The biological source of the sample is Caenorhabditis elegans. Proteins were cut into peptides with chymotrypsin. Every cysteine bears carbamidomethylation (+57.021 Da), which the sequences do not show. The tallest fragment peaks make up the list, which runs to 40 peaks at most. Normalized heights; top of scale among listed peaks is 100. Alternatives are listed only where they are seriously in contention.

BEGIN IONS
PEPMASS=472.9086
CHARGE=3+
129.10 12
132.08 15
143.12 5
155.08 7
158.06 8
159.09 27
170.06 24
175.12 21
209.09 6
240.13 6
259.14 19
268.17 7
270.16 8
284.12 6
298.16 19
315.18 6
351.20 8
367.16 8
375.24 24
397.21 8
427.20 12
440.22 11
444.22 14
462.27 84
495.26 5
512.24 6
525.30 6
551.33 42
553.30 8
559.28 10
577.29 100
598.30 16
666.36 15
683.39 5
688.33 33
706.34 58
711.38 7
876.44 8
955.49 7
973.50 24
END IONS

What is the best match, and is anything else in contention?
WKEPGLEDSVTR
P(correct): 99%

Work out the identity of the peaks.
155.08 int(PG) | 159.09 W immonium | 175.12 y1 | 259.14 y2-NH3 | 268.17 int(PGL) | 284.12 int(EPG) | 298.16 b2-NH3 | 315.18 b2 | 375.24 y3 | 397.21 int(EPGL) | 427.20 b3-NH3 | 444.22 b3 | 462.27 y4 | 512.24 int(PGLED) | 559.28 y5-H2O | 577.29 y5 | 598.30 b5 | 683.39 a6 | 688.33 y6-H2O | 706.34 y6 | 711.38 b6 | 876.44 y8 | 955.49 y9-H2O | 973.50 y9

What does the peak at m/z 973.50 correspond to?
m/z 973.50: y9, the last 9 residues (PGLEDSVTR), charge 1+.

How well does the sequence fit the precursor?
With a calculated m/z of 472.9088, the error comes to -0.4 ppm.

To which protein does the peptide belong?
Complex I-B14.7 (nduf-11, Q17512), residues 35 to 46.